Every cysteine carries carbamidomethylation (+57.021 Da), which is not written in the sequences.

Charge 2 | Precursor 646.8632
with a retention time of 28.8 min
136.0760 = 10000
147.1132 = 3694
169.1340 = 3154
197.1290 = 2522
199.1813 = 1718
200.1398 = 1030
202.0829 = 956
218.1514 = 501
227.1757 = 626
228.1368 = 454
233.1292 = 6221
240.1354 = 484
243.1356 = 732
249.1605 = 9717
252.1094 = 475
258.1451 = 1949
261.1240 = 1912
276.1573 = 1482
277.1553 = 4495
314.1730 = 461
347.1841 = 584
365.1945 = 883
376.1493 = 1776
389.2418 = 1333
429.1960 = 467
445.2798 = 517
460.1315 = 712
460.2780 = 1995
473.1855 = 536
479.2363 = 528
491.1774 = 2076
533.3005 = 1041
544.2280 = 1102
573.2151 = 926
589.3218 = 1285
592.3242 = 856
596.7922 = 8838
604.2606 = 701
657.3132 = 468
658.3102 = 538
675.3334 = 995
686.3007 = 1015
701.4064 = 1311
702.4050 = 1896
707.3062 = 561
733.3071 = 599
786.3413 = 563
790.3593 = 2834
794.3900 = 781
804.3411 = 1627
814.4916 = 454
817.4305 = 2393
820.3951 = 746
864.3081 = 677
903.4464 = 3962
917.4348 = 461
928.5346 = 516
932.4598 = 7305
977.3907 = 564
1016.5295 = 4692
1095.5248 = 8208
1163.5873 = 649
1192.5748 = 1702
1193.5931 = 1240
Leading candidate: NLHNLPMLNVK 90%
Assignments: 147.11 [y(1)]; 200.14 [a(2)]; 228.14 [b(2)]; 347.18 [b(3)-H2O]; 365.19 [b(3)]; 479.24 [b(4)]; 533.30 [y(9)(2+)]; 592.32 [b(5)]; 701.41 [y(6)]; 814.49 [y(7)]; 928.53 [y(8)]
Another precursor seems to contribute: YIIIDDDNIAK, charge 2, m/z 646.84; its peaks: 218.15 [y(2)]; 277.16 [b(2)]; 445.28 [y(4)]; 675.33 [y(6)]; 790.36 [y(7)]; 903.45 [y(8)]; 1016.53 [y(9)]

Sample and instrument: Sample conditions: organism: Plasmodium falciparum; strain: NF54; extract: streptavidin pull-down of biotinylated proteins; method: nanoLC-MS/MS Orbitrap Exploris 480 DDA positive mode. Proteins were digested with trypsin. Fragmentation | HCD.